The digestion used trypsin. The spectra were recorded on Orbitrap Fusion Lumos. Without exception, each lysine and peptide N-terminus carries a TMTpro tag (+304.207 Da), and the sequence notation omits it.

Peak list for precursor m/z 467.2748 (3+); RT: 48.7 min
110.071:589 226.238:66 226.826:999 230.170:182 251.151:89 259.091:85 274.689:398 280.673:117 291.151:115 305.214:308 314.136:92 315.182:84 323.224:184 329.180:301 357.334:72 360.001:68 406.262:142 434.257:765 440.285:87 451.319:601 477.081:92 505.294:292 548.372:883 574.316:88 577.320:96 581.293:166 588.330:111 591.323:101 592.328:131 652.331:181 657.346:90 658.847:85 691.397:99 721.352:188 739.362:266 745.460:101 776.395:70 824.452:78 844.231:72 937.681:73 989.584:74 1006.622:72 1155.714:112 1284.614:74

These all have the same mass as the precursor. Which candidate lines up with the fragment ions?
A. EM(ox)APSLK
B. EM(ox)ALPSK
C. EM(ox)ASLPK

EM(ox)ASLPK, labeled C. Matched b and y ion counts: 4 for A, 4 for B and 7 for C.

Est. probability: 0.99
Fragment annotation: 451.32: y1 | 548.37: y2 | 274.69: y2^2+ | 434.26: b1 | 581.29: b2 | 652.33: b3 | 739.36: b4 | 588.33: b3-64 | 721.35: b4-18 | 406.26: a1 | 305.21: cleaved tag